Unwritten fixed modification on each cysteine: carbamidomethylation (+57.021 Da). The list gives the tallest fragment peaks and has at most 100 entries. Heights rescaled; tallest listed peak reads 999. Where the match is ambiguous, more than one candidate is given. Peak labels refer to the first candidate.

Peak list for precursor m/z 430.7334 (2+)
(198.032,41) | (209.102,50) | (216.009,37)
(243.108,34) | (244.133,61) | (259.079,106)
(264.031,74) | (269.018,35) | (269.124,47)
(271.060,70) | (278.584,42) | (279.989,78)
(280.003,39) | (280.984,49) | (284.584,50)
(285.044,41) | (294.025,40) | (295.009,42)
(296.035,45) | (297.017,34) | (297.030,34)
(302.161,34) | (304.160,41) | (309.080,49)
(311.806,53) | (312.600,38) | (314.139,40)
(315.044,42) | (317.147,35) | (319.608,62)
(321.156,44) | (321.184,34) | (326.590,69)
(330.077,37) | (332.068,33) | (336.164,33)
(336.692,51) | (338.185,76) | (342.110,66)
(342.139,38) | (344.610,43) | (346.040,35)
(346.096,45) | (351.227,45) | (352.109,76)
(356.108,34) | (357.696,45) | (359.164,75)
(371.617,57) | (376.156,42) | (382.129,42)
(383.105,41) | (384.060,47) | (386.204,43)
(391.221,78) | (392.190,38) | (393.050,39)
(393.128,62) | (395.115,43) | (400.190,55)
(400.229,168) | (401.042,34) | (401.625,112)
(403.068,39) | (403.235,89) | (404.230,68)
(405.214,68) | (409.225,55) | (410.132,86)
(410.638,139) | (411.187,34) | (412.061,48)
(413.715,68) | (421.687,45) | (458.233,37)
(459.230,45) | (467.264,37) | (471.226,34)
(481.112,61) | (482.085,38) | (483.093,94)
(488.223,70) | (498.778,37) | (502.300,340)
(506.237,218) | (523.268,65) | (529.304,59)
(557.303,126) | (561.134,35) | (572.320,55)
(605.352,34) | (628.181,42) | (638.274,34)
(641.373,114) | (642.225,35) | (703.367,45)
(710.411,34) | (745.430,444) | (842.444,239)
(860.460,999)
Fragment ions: 304.160: y_2 +ER; 403.235: y_3 +V; 502.300: y_4 +V; 745.430: y_6 +SR; 359.164: b_3 +DSR; 458.233: b_4 +V; 557.303: b_5 +V; 386.204: y_3-17; 641.373: y_5-17; 321.184: y_5-17^2; 342.139: b_3-17; 529.304: a_5; 860.460: parent
Best hit: DSRVVER (very likely)
Elemental formula: C34H61N13O13
Calculated mass: 859.4512 Da
Explained intensity: 33%
Source protein: Small ribosomal subunit protein uS9 (rpsI, B8H554)
Protein positions: 134-140
Species: Caulobacter vibrioides
Stretches of unproven order: S2-R3, E6-R7

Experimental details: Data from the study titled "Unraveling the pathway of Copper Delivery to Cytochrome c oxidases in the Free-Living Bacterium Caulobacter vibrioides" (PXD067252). Taxonomy: Caulobacter vibrioides NA1000. Recorded for this sample: strain: NA1000; material: whole cells. Protease for the digest: trypsin. The experiment used timsTOF Pro as its mass spectrometer.